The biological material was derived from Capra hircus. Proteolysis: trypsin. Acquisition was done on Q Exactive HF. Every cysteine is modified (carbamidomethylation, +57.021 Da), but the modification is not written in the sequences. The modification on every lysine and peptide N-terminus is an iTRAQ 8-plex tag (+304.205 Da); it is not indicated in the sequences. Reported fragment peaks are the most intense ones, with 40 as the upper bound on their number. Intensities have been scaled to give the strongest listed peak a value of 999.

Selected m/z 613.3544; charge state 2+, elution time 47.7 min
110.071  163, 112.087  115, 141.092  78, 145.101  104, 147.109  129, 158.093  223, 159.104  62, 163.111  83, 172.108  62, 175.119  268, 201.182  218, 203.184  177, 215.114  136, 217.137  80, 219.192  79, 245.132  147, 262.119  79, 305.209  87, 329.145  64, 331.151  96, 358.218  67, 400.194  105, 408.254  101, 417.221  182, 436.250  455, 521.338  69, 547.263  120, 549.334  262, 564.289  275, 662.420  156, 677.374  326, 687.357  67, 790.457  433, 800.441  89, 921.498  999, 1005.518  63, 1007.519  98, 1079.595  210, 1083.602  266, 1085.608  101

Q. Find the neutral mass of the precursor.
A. That works out to 1224.694 Da: (m/z − 1.00728) × 2.

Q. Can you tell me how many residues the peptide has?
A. Residues: 9.

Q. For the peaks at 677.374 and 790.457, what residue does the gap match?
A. For a gap of 113.083, the match is leucine or isoleucine (L/I), with residue mass 113.084.

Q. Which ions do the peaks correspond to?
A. imm R-NH3 (112.09); y1-NH3+ (158.09); y1+ (175.12); y2-NH3+ (215.11); internal-FGG (262.12); y5-NH3+ (400.19); y5+ (417.22); b1+ (436.25); a2+ (521.34); y6-NH3+ (547.26); b2+ (549.33); y6+ (564.29); b3+ (662.42); y7+ (677.37); y8+ (790.46)

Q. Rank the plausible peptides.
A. MLLFGGAGR - 0.99

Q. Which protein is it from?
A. Olfactomedin like 1 (OLFML1, A0A452FXE3), residues 250 to 258; it is shared, with other genes numbering 1.

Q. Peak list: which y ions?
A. y1, y5, y6, y7 and y8.

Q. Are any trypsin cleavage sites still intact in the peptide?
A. It has none.